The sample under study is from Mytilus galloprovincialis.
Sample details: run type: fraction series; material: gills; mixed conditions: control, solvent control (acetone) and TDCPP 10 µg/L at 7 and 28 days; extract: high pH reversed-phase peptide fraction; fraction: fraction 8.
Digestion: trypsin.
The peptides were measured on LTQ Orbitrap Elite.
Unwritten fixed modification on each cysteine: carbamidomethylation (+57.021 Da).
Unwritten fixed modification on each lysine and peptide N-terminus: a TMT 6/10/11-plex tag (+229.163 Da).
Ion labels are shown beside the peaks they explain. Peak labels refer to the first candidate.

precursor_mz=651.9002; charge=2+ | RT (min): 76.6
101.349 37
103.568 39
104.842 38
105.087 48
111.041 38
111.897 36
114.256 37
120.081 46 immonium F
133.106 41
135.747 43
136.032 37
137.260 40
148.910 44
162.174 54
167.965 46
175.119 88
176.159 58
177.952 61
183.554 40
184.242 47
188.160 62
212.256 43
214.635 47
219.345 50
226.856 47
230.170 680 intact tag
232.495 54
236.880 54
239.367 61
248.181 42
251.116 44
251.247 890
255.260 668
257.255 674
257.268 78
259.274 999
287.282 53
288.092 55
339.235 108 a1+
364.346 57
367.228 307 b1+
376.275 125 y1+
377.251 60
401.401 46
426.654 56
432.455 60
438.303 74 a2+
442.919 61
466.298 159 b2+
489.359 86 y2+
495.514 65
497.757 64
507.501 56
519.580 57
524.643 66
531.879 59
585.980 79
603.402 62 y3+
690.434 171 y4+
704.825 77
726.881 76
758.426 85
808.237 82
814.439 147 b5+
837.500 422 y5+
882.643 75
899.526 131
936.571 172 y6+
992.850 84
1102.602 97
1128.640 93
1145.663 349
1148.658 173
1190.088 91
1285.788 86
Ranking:
- HVFSNLK	0.99
PTMs: only the fixed ones
Formula: C55[13C]8H101N13[15N]2O14
Calculated monoisotopic mass: 1301.7862 Da
Precursor mass error: -0.2 ppm
Matched intensity: 27%
Backbone bonds with an ion: 6 of 6
Observed mass: 1301.786 Da